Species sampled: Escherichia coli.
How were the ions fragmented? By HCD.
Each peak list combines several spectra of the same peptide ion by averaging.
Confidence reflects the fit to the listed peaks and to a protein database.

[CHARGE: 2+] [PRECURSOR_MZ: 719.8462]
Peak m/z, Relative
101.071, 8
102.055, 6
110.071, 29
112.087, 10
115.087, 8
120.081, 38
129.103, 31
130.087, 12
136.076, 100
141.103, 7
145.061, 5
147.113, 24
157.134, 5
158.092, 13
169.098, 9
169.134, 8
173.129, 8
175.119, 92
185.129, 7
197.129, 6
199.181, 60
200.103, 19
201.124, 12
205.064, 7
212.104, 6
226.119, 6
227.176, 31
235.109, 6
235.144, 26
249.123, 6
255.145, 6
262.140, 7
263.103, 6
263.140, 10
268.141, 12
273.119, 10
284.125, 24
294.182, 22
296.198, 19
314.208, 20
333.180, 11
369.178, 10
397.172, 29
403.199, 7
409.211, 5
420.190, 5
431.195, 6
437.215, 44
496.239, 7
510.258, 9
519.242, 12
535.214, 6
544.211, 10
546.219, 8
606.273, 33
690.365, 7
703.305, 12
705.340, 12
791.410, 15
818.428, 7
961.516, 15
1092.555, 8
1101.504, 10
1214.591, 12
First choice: AAGM(+15.99)MGLTAEMLAR
ID confidence: 0.75
Other possibilities: AAGMM(+15.99)GLTAEMLAR - 0.25
Organism: Escherichia coli
Labelled peaks, taking the likeliest candidate: 102.055 E immonium, 112.087 R-NH3 immonium, 115.087 a2, 158.092 y1-NH3, 175.119 y1, 200.103 b3, 690.365 y6, 791.410 y7, 961.516 y9, 1092.555 y10